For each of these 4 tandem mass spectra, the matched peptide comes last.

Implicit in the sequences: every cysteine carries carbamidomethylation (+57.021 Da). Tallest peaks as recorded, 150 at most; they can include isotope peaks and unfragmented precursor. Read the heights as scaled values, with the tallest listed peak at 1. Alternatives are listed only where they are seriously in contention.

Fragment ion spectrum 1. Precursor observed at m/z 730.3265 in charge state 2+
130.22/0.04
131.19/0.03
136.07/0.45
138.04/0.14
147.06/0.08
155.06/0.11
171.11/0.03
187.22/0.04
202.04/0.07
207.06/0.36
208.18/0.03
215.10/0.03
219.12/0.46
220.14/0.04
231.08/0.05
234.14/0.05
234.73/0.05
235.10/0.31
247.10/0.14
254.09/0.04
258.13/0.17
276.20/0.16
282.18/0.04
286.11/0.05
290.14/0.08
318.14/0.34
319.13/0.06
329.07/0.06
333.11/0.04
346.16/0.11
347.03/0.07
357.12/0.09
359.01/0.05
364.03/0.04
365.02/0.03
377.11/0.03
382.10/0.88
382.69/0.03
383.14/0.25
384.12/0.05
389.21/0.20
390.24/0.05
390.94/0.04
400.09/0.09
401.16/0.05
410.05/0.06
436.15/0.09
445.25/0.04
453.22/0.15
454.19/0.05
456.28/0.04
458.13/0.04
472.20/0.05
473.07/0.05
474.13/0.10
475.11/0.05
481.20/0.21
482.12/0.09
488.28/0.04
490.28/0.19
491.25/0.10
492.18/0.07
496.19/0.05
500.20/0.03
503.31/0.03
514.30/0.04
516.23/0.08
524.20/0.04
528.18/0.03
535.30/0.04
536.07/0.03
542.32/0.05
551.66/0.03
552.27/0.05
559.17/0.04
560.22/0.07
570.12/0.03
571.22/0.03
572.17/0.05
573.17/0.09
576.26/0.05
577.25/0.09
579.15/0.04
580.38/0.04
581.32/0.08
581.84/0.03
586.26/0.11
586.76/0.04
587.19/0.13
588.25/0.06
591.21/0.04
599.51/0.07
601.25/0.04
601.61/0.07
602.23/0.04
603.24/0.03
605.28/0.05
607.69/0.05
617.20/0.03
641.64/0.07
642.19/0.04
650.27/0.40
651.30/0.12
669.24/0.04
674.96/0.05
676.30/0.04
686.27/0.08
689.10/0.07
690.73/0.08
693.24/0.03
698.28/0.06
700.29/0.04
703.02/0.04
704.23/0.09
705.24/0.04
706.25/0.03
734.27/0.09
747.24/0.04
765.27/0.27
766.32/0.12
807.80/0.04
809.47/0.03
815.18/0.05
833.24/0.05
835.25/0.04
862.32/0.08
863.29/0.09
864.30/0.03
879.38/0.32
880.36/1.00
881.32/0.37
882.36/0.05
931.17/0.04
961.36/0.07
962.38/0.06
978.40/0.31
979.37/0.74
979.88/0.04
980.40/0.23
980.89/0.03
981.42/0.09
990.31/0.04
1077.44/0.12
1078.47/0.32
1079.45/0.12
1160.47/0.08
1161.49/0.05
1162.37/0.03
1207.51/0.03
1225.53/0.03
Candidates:
- YAM[+15.9949]VVN[+0.9840]DCTIEK (strong, 95%)
Modified residues: oxidation on M3 and deamidation on N6 | Monoisotopic mass: 1458.6371 Da
Ion assignments: 880.36 y7 | 382.10 b3 | 979.37 y8 | 650.27 y5 | 881.32 y7+i | 207.06 a2 | 1078.47 y9 | 235.10 b2 | 765.27 y6 | 481.20 b4 | 389.21 y3 | 490.28 y4 | 258.13 y2-18 | 276.20 y2 | 453.22 a4 | 766.32 y6+i | 651.30 y5+i | 1079.45 y9+i | 863.29 y7-17 | 482.12 b4+i | 862.32 y7-18 | 147.06 y1 | 961.36 y8-18 | 552.27 a5 | 390.24 y3+i | 472.20 y4-18 | 364.03 b3-18 | 1207.51 y10-18 | 864.30 y7-17+i | 1225.53 y10

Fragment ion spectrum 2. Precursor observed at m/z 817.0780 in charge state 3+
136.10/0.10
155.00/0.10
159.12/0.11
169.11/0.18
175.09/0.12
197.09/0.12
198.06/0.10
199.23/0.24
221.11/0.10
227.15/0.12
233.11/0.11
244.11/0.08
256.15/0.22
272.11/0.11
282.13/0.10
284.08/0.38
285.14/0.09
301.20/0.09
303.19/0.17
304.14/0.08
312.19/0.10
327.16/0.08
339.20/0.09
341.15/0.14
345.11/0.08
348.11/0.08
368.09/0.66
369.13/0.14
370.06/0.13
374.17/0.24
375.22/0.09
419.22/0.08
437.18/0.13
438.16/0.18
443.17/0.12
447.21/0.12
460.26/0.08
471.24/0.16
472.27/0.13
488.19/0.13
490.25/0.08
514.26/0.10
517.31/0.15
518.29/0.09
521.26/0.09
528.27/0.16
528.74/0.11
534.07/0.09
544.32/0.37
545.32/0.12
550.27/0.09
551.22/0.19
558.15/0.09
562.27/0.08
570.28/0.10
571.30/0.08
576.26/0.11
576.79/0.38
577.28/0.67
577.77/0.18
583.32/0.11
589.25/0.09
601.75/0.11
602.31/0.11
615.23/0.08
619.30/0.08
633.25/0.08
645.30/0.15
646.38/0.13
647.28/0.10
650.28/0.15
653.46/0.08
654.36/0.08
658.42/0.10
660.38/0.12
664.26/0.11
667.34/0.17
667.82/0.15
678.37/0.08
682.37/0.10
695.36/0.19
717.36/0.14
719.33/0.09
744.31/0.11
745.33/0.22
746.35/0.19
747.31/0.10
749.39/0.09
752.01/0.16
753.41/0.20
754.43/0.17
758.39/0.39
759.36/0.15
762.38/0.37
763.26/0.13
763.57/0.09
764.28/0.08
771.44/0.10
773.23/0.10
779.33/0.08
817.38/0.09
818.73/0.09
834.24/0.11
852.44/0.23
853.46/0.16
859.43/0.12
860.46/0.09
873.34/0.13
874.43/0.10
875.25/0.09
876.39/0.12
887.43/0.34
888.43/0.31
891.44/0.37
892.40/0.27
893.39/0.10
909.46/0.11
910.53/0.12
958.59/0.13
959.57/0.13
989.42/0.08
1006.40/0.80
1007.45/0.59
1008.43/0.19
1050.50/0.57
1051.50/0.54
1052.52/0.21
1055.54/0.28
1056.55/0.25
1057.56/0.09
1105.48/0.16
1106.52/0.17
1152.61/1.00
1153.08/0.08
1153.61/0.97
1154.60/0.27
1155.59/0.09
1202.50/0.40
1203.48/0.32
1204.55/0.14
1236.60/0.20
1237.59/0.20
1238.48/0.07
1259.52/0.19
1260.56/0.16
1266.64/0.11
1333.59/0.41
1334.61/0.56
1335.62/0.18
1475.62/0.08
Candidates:
- LINYCLVVGGTGPVDEW[+31.9898]GIAGAR (strong, 90%)
Modified residues: dioxidation on W17 | Monoisotopic mass: 2448.2107 Da
Ion assignments: 1006.40 y9 | 1007.45 y9+i | 1202.50 y11 | 891.44 y8 | 544.32 y6 | 762.38 y7 | 1203.48 y11+i | 374.17 y4 | 745.33 y7-17 | 1259.52 y12 | 303.19 y3 | 1105.48 y10 | 1260.56 y12+i | 341.15 b3 | 763.26 y7+i | 227.15 b2 | 175.09 y1 | 876.39 b7 | 859.43 b7-17 | 545.32 y6+i | 664.26 b5 | 601.75 y11(2+) | 136.10 Imm-Y | 749.39 a6 | 375.22 y4+i | 989.42 y9-17 | 615.23 b12-18(2+) | 244.11 y5(2+)

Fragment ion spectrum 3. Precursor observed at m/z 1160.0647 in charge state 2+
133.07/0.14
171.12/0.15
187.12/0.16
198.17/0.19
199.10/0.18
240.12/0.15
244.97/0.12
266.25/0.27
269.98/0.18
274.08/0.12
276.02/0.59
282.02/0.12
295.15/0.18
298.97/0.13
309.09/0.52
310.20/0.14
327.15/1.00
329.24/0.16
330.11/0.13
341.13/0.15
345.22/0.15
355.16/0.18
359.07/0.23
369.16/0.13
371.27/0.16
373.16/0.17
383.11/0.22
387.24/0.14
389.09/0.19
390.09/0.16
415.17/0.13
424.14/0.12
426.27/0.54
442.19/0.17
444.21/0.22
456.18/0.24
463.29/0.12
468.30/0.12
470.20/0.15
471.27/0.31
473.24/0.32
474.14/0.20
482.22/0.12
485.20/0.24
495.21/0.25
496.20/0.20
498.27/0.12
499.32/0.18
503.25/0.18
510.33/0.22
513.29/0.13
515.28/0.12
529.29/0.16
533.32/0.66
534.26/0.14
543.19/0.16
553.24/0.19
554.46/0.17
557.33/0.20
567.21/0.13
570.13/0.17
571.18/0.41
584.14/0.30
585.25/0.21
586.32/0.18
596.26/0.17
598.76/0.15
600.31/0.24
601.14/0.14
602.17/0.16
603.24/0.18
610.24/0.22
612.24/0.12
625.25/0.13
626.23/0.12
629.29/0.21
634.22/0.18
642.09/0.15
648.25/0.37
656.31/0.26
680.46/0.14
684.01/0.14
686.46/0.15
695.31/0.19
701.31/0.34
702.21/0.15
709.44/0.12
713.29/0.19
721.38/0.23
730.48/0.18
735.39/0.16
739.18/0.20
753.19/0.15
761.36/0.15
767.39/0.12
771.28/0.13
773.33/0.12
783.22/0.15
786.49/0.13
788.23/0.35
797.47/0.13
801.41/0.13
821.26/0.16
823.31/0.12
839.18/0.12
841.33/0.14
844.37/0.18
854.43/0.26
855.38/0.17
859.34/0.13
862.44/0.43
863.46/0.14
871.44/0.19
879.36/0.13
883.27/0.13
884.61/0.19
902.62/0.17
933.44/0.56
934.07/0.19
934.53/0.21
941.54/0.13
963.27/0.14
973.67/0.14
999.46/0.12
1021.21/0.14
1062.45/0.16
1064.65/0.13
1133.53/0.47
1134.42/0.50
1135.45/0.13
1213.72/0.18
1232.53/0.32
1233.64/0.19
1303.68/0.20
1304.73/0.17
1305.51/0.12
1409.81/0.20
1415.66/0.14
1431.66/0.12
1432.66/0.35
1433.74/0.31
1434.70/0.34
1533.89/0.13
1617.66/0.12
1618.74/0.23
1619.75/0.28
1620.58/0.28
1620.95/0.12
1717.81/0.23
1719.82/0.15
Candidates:
- DCPTQVSVEAVAEATIN[+0.9840]CLLK (very strong, 99%)
Modified residues: deamidation on N17 | Monoisotopic mass: 2318.1134 Da
Ion assignments: 533.32 y4 | 276.02 b2 | 933.44 y8 | 1133.53 y10 | 862.44 y7 | 648.25 y5 | 1432.66 y13 | 788.23 b7 | 701.31 b6 | 1232.53 y11 | 1433.74 y13+i | 584.14 b5-18 | 1619.75 y15+i | 456.18 b4-18 | 1717.81 y16 | 1618.74 y15 | 1303.68 y12 | 474.14 b4 | 1233.64 y11+i | 844.37 y7-18 | 373.16 y3 or b3 | 1304.73 y12+i | 1062.45 y9 | 602.17 b5 | 761.36 y6 | 702.21 b6+i | 534.26 y4+i | 1415.66 y13-17 | 863.46 y7+i | 771.28 b7-17 | 859.34 a8 | 567.21 y10(2+) | 515.28 y4-18

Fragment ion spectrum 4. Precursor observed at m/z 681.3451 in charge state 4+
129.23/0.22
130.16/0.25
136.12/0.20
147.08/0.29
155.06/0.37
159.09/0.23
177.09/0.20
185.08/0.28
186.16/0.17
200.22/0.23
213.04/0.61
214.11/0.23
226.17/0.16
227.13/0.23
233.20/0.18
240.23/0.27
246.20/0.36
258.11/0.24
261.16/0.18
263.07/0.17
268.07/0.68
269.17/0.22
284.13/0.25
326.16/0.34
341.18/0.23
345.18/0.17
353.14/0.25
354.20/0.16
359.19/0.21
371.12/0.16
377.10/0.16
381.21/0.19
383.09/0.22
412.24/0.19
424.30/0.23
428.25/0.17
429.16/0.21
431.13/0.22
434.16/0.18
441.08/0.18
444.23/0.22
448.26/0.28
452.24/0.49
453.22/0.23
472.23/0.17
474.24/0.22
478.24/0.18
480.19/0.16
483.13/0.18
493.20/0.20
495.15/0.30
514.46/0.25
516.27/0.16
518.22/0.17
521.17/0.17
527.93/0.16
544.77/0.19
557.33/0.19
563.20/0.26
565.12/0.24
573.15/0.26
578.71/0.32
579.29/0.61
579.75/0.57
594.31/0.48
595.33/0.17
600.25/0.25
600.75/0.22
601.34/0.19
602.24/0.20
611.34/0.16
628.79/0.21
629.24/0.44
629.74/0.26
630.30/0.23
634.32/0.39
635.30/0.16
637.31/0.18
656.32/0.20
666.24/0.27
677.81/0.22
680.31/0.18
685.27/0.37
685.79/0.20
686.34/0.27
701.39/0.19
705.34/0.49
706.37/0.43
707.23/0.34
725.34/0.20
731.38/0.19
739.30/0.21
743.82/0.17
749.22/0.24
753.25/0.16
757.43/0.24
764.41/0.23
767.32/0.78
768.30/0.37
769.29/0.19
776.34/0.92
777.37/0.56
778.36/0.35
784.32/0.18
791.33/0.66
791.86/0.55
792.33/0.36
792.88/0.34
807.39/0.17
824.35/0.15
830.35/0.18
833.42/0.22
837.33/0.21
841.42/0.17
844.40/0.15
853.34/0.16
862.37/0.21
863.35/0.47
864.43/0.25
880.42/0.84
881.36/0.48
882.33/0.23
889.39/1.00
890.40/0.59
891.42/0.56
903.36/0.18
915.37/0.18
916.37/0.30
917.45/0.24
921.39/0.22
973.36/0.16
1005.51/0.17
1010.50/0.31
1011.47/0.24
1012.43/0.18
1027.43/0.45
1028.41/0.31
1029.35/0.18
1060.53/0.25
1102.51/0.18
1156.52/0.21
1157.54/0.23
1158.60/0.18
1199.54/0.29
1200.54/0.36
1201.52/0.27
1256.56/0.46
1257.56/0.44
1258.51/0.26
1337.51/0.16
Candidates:
- GHTGVWELFIPDIGPGESYKYEVK as its M+1 isotope (very strong, 99%)
Modified residues: none | Monoisotopic mass: 2720.3486 Da
Ion assignments: 880.42 b8 | 767.32 b7 | 268.07 a3 | 791.33 y14(2+) | 452.24 b5 | 881.36 b8+i | 1256.56 y11 | 1027.43 b9 | 1257.56 y11+i | 685.27 y12(2+) | 768.30 b7+i | 246.20 y2 | 1028.41 b9+i | 916.37 y7 | 147.08 y1 | 1199.54 y10 | 353.14 b4 | 159.09 Imm-W | 921.39 y16(2+) | 862.37 b8-18 | 177.09 b2-18 or b4(2+) | 136.12 Imm-Y | 903.36 b17(2+) | 434.16 b5-18 | 1102.51 y9

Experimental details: The sample comes from Trichodesmium erythraeum IMS101. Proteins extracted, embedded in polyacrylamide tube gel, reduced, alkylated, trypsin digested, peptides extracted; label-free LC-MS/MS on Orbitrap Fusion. Digest: trypsin. Measured on Orbitrap Fusion. Low-resolution MS/MS; allow 0.5 m/z on fragment masses.